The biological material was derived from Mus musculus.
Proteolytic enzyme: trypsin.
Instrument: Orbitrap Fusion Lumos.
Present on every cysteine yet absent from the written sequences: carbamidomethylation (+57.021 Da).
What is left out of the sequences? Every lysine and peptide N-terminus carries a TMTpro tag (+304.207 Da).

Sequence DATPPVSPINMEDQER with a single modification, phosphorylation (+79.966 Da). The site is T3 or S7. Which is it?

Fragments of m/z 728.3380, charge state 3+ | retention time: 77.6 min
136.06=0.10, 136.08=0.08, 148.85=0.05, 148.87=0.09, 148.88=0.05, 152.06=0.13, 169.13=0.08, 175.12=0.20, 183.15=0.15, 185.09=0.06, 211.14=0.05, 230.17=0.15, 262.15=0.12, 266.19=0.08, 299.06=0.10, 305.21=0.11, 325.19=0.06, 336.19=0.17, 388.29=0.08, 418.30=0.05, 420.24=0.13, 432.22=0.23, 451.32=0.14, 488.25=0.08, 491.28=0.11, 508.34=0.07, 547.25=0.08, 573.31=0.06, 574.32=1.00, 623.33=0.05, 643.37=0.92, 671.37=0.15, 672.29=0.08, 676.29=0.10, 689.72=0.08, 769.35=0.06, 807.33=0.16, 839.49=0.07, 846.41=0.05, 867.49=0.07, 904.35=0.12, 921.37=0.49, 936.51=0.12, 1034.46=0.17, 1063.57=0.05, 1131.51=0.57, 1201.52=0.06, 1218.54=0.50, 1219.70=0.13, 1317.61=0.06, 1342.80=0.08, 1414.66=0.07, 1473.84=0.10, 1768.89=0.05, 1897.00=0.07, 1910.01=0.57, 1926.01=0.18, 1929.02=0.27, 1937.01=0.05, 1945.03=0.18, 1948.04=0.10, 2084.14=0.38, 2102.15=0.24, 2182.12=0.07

Modified at T3: DAT(+79.97)PPVSPINMEDQER. Localization to T3 is in line with b3+ at 672.29, y10+ at 1218.54 and y12+ at 1414.66; localization to S7 is not.

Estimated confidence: secure, 99%
Matched peaks:
574.32 b3-H3PO4+
1131.51 y9+
1218.54 y10+
921.37 y7+
432.22 y3+
175.12 y1+
1034.46 y8+
807.33 y6+
183.15 int PI-CO
671.37 b4-H3PO4+
420.24 b1+
904.35 y7-NH3+
491.28 b2+
305.21 whole tag
676.29 y5+
672.29 b3+
547.25 y4+
1414.66 y12+
867.49 b6-H3PO4+
1201.52 y10-NH3+
1317.61 y11+
185.09 int SP
325.19 int PIN
769.35 b4+
211.14 int PI